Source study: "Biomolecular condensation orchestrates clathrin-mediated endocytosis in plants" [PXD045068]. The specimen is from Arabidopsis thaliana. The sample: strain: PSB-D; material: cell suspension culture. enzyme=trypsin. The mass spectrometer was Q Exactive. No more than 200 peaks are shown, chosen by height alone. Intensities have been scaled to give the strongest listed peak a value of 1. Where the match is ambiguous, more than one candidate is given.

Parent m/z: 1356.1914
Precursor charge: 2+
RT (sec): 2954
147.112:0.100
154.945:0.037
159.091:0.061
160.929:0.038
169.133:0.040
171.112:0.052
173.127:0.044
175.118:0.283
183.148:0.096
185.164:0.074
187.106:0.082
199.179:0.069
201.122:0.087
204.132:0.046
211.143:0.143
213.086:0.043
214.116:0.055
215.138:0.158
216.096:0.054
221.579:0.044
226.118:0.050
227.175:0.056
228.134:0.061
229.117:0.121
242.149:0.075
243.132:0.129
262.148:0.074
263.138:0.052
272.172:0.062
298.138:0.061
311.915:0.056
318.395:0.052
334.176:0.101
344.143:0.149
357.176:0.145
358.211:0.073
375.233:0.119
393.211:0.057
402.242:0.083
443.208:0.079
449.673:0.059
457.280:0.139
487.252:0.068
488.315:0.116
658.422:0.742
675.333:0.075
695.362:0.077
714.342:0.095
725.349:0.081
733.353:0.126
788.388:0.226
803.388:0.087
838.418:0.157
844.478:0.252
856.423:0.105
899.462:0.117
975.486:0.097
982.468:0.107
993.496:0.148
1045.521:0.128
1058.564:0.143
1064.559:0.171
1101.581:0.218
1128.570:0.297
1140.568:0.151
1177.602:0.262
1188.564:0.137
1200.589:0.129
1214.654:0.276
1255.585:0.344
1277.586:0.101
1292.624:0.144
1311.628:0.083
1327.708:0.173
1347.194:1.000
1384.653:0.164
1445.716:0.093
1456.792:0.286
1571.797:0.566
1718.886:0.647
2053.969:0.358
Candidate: IENVEGLTHFDEILQEADGIILSR
ID confidence: 99%
Mass error: -4.8 ppm
Share of listed intensity explained: 62%
Cleavages seen: 16 of 23
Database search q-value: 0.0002
Observed mass: 2710.368 Da
Order not shown by the fragments: I1-E2, E5-T8, Q15-E16, A17-D18, G19-I20
Fragment matches:
- int(GL), 171.112
- int(LS-CO), 173.127
- y1, 175.118
- int(IL-CO), 199.179
- int(LS), 201.122
- int(NV), 214.116
- a2, 215.138
- int(IL), 227.175
- int(VE), 229.117
- int(LQ), 242.149
- b2, 243.132
- y2, 262.148
- b3, 357.176
- y3-NH3, 358.211
- y3, 375.233
- y4, 488.315
- y6, 658.422
- b8-H2O, 838.418
- y8, 844.478
- b8, 856.423
- b9-H2O, 975.486
- b9, 993.496
- y10, 1101.581
- y20²⁺, 1128.570
- b10, 1140.568
- y11, 1214.654
- b11, 1255.585
- precursor-H2O²⁺, 1347.194
- b12, 1384.653
- y13, 1456.792
- y14, 1571.797
- y15, 1718.886
- b18, 2053.969